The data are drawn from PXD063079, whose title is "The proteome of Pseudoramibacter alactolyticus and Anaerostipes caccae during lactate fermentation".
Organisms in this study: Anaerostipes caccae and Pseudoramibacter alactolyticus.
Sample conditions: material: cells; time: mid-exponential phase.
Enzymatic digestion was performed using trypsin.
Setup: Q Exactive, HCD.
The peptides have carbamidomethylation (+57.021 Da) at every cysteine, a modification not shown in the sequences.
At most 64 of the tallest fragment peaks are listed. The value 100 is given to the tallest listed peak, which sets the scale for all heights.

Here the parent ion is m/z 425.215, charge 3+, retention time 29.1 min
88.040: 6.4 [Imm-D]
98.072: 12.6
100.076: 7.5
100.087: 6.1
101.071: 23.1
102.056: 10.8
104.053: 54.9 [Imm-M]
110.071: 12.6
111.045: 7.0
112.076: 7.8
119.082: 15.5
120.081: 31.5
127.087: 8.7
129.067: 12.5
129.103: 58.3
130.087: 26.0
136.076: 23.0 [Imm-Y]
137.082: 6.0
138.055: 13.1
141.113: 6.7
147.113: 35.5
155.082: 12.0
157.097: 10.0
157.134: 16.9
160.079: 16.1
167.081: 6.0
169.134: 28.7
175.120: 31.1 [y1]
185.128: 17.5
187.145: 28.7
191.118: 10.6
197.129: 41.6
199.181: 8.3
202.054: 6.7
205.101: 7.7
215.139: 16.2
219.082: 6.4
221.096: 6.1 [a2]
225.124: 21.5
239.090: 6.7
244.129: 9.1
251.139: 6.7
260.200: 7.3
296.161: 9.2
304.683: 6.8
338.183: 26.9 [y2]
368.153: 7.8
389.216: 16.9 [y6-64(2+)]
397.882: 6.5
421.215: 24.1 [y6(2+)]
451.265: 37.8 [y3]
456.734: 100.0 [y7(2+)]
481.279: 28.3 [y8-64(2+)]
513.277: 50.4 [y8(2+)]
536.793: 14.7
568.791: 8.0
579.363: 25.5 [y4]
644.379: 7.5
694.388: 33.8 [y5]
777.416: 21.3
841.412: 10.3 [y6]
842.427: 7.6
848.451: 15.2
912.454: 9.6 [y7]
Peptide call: M[Oxidation]TLAM[Oxidation]DKIYR (almost certain)
Mods: oxidation on M1 and oxidation on M5
Molecular formula: C54H92N14O17S2
Calculated monoisotopic mass: 1272.6206 Da
Share of listed intensity explained: 41%
Cleavages seen: 8 of 9
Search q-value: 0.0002
Protein: Glycolate oxidase, subunit GlcD (ANACAC_01353, B0MCR1)
Organism: Anaerostipes caccae
Order not fixed by the main ion series: M1-T2